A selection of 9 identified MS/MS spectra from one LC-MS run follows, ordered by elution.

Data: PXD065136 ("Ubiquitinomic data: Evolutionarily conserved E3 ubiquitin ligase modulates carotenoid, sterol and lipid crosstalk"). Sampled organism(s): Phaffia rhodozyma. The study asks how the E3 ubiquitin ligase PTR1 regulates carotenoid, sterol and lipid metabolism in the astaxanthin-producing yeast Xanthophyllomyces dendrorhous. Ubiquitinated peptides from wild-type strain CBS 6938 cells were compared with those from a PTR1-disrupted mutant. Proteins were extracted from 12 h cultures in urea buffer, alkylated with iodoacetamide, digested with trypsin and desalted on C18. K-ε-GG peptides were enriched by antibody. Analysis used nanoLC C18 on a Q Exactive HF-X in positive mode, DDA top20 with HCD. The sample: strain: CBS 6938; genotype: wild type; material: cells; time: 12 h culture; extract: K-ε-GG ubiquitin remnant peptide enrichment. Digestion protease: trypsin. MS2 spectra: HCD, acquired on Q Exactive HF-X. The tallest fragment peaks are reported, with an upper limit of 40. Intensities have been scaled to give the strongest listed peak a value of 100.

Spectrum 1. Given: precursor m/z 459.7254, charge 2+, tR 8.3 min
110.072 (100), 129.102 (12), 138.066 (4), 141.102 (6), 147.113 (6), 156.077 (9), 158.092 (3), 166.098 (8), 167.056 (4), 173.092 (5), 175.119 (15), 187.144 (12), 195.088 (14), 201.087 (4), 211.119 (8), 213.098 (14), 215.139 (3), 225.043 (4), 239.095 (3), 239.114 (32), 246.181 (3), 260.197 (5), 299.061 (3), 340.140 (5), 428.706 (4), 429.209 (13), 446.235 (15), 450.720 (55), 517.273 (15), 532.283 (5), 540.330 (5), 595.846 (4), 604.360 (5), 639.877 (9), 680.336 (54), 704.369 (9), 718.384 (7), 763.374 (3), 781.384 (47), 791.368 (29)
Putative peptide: HTYAPSSR 99%
Error: +0.8 ppm | Explained intensity: 64% | From protein: Bhlh transcription factor-like protein (A0A0F7SER4)
Peak assignments:
175.119 y1
446.235 y4
517.273 y5
680.336 y6
781.384 y7
239.114 b2
158.092 y1-NH3
429.209 y4-NH3
763.374 y7-H2O
211.119 a2
450.720 precursor-H2O++
110.072 immonium H

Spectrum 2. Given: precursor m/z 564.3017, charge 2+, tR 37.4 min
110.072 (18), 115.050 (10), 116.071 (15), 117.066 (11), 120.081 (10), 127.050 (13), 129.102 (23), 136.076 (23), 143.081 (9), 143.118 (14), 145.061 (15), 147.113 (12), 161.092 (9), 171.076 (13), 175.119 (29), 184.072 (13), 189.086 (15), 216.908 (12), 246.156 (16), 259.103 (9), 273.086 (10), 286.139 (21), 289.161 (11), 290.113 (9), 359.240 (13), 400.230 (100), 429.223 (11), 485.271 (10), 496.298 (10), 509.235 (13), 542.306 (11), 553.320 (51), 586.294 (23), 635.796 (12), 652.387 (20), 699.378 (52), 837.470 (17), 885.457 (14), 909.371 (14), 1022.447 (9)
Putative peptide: K[+114.0429]WLADPAGR 99%
Error: +0.4 ppm | Explained intensity: 33% | From protein: Eukaryotic translation initiation factor 3 subunit B (PRT1, A0A0F7SQ31)
Peak assignments:
175.119 y1
400.230 y4
586.294 y6
699.378 y7
885.457 y8
429.223 b2
542.306 b3

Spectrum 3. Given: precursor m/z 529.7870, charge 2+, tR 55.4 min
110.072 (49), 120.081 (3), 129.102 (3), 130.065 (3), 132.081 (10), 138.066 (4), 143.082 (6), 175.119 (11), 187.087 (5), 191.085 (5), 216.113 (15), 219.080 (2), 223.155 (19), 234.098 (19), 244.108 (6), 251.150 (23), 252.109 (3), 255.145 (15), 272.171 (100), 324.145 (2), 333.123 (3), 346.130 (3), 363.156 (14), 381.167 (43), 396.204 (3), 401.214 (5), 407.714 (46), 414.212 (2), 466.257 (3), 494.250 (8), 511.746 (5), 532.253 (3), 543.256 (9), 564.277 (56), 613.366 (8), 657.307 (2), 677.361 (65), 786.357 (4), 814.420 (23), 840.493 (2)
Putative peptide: SMNLPQIQK 90%
Error: +0.4 ppm | Explained intensity: 5% | From protein: Vacuolar sorting protein did4 (A0A0F7SP72)
Peak assignments:
613.366 y5
840.493 y7
219.080 b2
333.123 b3
543.256 b5
129.102 y1-H2O
191.085 a2

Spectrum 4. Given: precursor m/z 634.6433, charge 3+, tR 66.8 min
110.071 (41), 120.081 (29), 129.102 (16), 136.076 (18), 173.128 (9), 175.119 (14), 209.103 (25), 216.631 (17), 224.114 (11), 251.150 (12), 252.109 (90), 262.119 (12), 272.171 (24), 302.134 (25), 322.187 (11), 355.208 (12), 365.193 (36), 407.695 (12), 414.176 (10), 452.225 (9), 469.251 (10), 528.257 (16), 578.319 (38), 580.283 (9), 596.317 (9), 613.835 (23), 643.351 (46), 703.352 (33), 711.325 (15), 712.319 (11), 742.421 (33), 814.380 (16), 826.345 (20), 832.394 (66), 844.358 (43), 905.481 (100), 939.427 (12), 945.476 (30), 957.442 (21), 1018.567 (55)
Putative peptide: EFHQTSNILESFNHAK 90%
Error: +0.7 ppm | Explained intensity: 37% | From protein: 2,3-bisphosphoglycerate-independent phosphoglycerate mutase (A0A0F7SGI1)
Peak assignments:
355.208 y3
469.251 y4
703.352 y6
832.394 y7
945.476 y8
414.176 b3
844.358 b7
957.442 b8
129.102 y1-H2O
452.225 y4-NH3
814.380 y7-H2O
407.695 y7-H2O++
826.345 b7-H2O
939.427 b8-H2O
110.071 immonium H
120.081 immonium F

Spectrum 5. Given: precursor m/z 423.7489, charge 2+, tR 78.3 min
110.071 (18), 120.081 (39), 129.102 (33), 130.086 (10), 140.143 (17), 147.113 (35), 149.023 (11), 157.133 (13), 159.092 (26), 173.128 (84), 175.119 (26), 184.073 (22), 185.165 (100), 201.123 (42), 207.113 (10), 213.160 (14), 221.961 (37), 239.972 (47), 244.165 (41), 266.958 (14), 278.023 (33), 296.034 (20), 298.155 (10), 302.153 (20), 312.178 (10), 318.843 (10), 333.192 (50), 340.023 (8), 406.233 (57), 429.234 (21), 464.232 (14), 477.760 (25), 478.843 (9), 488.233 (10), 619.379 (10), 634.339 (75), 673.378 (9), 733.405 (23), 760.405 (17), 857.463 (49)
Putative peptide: IVGLMWK 99%
Error: -0.1 ppm | Explained intensity: 37%
Peak assignments:
147.113 y1
333.192 y2
464.232 y3
634.339 y5
733.405 y6
213.160 b2
129.102 y1-H2O
130.086 y1-NH3
185.165 a2
302.153 int GLM
488.233 int GLMW
159.092 immonium W

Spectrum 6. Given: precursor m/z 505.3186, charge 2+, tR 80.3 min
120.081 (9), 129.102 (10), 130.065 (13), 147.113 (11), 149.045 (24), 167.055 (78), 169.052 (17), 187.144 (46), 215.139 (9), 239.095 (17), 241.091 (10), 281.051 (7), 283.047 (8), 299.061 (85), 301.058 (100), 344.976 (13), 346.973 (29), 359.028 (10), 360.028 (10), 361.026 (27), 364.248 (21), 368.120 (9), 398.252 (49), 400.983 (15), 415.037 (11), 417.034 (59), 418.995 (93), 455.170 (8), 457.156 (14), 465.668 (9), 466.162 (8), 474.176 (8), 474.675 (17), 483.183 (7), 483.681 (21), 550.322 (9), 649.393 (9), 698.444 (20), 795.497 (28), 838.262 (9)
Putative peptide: TLPPLELVK 90%
Error: +0.7 ppm | Explained intensity: 18% | From protein: WD40-repeat-containing subunit of the 18S rRNA processing complex (A0A0F7ST60)
Peak assignments:
147.113 y1
698.444 y6
795.497 y7
398.252 y7++
215.139 b2
129.102 y1-H2O
187.144 a2

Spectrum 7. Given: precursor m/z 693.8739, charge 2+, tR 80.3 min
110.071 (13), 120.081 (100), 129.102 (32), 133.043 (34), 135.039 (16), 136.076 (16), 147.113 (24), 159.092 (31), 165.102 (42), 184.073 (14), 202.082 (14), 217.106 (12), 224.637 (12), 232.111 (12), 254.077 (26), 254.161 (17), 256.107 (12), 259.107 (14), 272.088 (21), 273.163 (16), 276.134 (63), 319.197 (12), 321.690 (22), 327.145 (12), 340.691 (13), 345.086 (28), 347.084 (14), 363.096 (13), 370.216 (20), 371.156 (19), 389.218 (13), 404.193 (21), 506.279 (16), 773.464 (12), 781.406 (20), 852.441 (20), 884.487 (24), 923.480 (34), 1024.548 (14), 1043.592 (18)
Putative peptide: FQQVGYAYAVLK 90%
Error: -0.8 ppm | Explained intensity: 33% | From protein: Molecular chaperone (DnaJ superfamily) (A0A0F7SRC8)
Peak assignments:
147.113 y1
884.487 y8
276.134 b2
404.193 b3
129.102 y1-H2O
259.107 b2-NH3
120.081 immonium F
136.076 immonium Y

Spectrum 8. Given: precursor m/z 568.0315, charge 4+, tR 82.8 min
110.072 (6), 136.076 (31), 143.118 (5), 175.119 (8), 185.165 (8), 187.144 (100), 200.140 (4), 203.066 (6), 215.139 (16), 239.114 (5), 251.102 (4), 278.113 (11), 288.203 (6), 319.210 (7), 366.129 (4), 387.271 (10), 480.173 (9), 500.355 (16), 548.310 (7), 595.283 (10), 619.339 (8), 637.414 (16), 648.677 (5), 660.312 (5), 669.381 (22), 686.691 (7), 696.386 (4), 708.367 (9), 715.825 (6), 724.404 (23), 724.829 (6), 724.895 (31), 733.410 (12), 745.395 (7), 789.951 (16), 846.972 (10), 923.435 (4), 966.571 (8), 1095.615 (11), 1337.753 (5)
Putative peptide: THLQDLIESTAHTHYEAFR 90%
Error: +2.0 ppm | Explained intensity: 18% | From protein: Septin ring protein (A0A0F7SV84)
Peak assignments:
175.119 y1
923.435 y7
660.312 y11++
724.829 y12++
239.114 b2
595.283 b5
708.367 b6
715.825 y12-H2O++
110.072 immonium H
136.076 immonium Y

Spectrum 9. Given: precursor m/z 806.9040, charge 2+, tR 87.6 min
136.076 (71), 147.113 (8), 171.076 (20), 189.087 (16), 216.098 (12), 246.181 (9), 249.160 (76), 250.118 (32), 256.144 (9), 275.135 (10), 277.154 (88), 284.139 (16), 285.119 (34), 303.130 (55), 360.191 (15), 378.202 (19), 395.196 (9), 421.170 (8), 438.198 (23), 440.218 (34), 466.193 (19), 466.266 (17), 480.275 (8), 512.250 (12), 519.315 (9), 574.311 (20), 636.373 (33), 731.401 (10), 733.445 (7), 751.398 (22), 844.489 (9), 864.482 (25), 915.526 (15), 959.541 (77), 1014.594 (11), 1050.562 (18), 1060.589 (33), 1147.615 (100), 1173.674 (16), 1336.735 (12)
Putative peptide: STNYPWLDGLGYVK 99%
Error: +0.1 ppm | Explained intensity: 53% | From protein: 3-isopropylmalate dehydratase (A0A0F7SJE7)
Peak assignments:
147.113 y1
246.181 y2
466.266 y4
636.373 y6
751.398 y7
864.482 y8
1050.562 y9
1147.615 y10
574.311 y10++
189.087 b2
303.130 b3
466.193 b4
171.076 b2-H2O
285.119 b3-H2O
275.135 a3
438.198 a4
216.098 int TN
256.144 int PW-CO
284.139 int PW
512.250 int PWLD
136.076 immonium Y
Looks chimeric with: YLYLTPETLSTLAK (2+), giving b2 277.154, b3 440.218, y5 519.315, y7 733.445, y9 959.541, y10 1060.589, y11 1173.674, y12 1336.735